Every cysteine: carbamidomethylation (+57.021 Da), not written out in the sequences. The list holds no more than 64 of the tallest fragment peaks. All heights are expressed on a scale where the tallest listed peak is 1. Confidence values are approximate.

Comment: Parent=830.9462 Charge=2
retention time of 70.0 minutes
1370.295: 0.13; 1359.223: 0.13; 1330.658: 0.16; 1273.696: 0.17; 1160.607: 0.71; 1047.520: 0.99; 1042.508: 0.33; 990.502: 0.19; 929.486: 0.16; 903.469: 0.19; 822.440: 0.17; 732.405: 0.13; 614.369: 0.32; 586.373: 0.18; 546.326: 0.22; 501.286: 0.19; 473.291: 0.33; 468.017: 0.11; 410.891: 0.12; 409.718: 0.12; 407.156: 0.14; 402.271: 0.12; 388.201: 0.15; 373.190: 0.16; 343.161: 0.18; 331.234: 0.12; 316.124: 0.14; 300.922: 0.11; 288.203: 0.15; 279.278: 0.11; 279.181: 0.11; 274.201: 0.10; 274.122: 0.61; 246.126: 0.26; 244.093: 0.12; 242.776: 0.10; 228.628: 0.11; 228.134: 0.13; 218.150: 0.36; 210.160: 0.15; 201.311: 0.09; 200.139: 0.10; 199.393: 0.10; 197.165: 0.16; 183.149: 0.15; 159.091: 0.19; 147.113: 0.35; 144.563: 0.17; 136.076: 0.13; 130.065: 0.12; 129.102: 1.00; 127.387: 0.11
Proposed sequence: KICVIGSGNWGSAIAK [99%]
PTMs: only the fixed ones; Molecular formula: C73H121N21O21S; Theoretical neutral mass: 1659.8767 Da; Mass error: +0.7 ppm; From protein: Glycerol-3-phosphate dehydrogenase [NAD(+)] (GPD1, E6ZF31); Position in protein: 6-21; Protein's organism: Dicentrarchus labrax
Fragment assignments:
y(1)+ 147.113
y(2)+ 218.150
y(3)+ 331.234
y(4)+ 402.271
y(6)+ 546.326
y(7)+ 732.405
y(9)+ 903.469
y(10)+ 990.502
y(11)+ 1047.520
y(12)+ 1160.607
b(4)+ 501.286
b(5)+ 614.369
b(9)+ 929.486
b(13)+ 1330.658
y(1)-H2O+ 129.102
y(2)-H2O+ 200.139
a(4)+ 473.291
a(5)+ 586.373
prec-NH3++ 822.440
internal IC-CO 246.126
internal IC 274.122
internal GSGN 316.124
internal ICV 373.190
imm W 159.091

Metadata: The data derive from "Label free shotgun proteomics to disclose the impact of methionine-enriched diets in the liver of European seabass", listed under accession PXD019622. Source species: Dicentrarchus labrax. The sample: material: liver; time: 85 days of feeding. Cleaved with trypsin. Spectra were acquired on Q Exactive.